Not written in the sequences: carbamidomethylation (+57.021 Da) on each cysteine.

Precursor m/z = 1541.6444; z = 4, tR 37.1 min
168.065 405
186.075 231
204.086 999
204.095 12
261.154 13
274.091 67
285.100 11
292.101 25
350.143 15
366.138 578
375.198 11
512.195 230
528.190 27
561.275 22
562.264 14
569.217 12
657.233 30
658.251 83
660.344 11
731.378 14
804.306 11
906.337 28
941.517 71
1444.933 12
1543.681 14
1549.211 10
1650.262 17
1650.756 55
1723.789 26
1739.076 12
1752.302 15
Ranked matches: unidentified

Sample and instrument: enzyme=trypsin. Fragmentation | HCD.